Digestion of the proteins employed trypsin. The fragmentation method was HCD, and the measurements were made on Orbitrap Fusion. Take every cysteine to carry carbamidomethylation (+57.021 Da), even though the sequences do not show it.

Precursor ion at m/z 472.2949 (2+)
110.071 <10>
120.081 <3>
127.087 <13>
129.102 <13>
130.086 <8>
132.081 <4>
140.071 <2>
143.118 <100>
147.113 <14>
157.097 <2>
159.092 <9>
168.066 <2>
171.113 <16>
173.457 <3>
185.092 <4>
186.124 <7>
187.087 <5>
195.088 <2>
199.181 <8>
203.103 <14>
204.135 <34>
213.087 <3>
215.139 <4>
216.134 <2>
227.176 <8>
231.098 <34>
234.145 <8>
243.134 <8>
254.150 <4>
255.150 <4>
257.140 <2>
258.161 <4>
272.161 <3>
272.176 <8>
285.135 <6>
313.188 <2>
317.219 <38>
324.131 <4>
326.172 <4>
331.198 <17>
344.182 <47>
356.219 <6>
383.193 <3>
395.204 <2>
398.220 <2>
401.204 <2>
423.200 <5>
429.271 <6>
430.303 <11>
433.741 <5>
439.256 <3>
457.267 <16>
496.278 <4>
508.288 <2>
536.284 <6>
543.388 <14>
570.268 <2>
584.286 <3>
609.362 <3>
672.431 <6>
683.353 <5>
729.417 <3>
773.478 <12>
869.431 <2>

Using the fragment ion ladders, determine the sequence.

Precursor m/z 472.2949 at 2+ works out to 942.575 Da neutral mass.

The y ladder begins at 19.018 (water plus a proton) and is read from the C-terminus:
y1 147.113: +128.095 = K
y2 204.135: +57.022 = G
y3 317.219: +113.084 = L/I
y4 430.303: +113.084 = L/I
y5 543.388: +113.085 = L/I
y6 672.431: +129.043 = E
y7 773.478: +101.047 = T
Spacing between the final y ion and MH+: 170.10 = tentatively A + V, or G + L/I, order unknown

b ladder from the N-terminus, baseline proton = 1.007:
b2 171.113: +170.106 = tentatively A + V, or G + L/I, order unknown
b3 272.161: +101.048 = T
b4 401.204: +129.043 = E

Sequence with mass gaps: <170.106>TELLLGK. I and L are not distinguished.

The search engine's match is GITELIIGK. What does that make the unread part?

The gap of 170.106 is GI, calculated 170.106.
The whole peptide comes to 942.575 Da, against 942.575 measured.

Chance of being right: 99%
Peak labels:
- 143.118: a2
- 344.182: int(ITE)
- 317.219: y3
- 204.135: y2
- 231.098: int(TE)
- 457.267: int(ITEL)
- 171.113: b2
- 543.388: y5
- 203.103: int(TE-CO)
- 147.113: y1
- 129.102: y1-H2O
- 773.478: y7
- 430.303: y4
- 227.176: int(LI)
- 199.181: int(LI-CO)
- 130.086: y1-NH3
- 243.134: int(EL)
- 186.124: y2-H2O
- 672.431: y6
- 356.219: int(ELI)
- 326.172: int(ITE-H2O)
- 496.278: b5-H2O
- 254.150: b3-H2O
- 215.139: int(IT)
- 609.362: b6-H2O
- 383.193: b4-H2O
- 213.087: int(TE-H2O)
- 272.161: b3
- 401.204: b4